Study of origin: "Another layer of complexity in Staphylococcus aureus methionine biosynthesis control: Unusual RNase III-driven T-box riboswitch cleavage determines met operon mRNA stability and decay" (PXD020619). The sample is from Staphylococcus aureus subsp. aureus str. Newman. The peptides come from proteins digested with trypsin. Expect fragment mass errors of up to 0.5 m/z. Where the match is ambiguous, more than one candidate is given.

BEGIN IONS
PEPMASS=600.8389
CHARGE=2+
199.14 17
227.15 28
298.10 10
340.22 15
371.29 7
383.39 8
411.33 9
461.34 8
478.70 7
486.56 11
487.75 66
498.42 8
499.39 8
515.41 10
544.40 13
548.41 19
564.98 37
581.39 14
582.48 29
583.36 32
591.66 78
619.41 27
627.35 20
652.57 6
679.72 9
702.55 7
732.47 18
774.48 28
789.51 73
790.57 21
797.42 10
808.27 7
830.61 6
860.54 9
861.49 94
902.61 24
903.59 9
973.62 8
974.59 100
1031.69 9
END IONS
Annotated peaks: {"a2": 199.14, "b2": 227.15, "b3": 340.22, "y3": 371.29, "y8-H2O 2+": 478.70, "y8 2+": 487.75, "y4": 499.39, "y9 2+": 544.40, "precursor-H2O 2+": 591.66, "y5": 627.35, "b6": 702.55, "y6": 774.48, "b7": 830.61, "y7": 861.49, "y8": 974.59}
Proposed peptide: LLLSFQQSEK(+8)
Confidence: 99%
Modified residues: a heavy SILAC label on K10; Theoretical neutral mass: 1199.6641 Da; Mass error: -0.7 ppm; Intensity explained: 54%; Bonds covered: 7 of 9; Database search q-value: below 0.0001; Species: Staphylococcus aureus; Precursor neutral mass: 1199.663 Da